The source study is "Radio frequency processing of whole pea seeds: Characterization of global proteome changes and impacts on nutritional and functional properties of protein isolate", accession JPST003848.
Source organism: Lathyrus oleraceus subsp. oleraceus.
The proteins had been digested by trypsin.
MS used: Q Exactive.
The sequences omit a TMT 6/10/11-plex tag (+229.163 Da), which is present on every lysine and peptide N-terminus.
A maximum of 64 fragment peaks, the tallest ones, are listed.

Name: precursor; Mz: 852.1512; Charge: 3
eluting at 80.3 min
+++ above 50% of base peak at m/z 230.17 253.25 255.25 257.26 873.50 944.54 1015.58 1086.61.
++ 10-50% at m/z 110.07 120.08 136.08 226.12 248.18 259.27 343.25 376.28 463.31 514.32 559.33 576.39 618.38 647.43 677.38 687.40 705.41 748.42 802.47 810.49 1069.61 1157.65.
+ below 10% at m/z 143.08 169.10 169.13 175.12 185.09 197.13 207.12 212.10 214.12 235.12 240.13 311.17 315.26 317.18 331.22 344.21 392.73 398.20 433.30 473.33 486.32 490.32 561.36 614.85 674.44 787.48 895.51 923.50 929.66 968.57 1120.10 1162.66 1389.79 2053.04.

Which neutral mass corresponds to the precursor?
2553.432 Da [(m/z − 1.00728) × 3].

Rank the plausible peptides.
  IFQSPAAAAAAASVTSAYALSK: 99%

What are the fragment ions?
376.28  y1 +K
463.31  y2 +S
576.39  y3 +L
647.43  y4 +A
810.49  y5 +Y
968.57  y7 +SA
1069.61  y8 +T
343.25  b1 +I
490.32  b2 +F
618.38  b3 +Q
705.41  b4 +S
802.47  b5 +P
873.50  b6 +A
944.54  b7 +A
1015.58  b8 +A
1086.61  b9 +A
1157.65  b10 +A
687.40  b4-H2O
315.26  a1
143.08  int. AA
169.10  int. PA
185.09  int. SP
214.12  int. AAA
240.13  int. PAA
311.17  int. PAAA
120.08  Imm-F
136.08  Imm-Y
230.17  tag ion

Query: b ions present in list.
b1, b2, b3, b4, b5, b6, b7, b8, b9 and b10.

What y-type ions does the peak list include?
y1, y2, y3, y4, y5, y7 and y8.

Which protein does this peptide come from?
Acyl-CoA-binding domain-containing protein (KIW84_064697, A0A9D5A9G8, Pisum sativum), residues 338 to 359.

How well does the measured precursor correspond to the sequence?
The error is +4.3 ppm relative to the theoretical m/z of 852.1476.